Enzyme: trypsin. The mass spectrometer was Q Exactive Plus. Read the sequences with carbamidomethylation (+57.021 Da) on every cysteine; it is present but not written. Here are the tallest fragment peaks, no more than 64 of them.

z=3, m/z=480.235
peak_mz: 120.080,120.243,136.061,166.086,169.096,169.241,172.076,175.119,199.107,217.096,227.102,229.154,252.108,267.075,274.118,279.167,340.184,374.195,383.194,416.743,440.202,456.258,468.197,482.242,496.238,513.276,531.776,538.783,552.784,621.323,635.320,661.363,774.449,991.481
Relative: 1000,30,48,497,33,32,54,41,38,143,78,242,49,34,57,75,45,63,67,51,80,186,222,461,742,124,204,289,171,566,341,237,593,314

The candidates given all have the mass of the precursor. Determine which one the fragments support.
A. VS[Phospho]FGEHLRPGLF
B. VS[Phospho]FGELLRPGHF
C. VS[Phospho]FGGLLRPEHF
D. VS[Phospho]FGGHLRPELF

D, namely VS[Phospho]FGGHLRPELF. Matched b and y ions by option: 4 for A, 3 for B, 4 for C and 7 for D.

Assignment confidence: 99%
Interpreted peaks: 120.080: imm(F), 774.449: y6, 621.323: y11-H3PO4++, 166.086: y1, 661.363: y5, 531.776: b10-H3PO4++, 456.258: y7++, 513.276: y9++, 227.102: int. PE, 279.167: y2, 252.108: int. GGH, 340.184: int. PEL, 199.107: int. PE-CO, 267.075: b2, 169.096: b2-H3PO4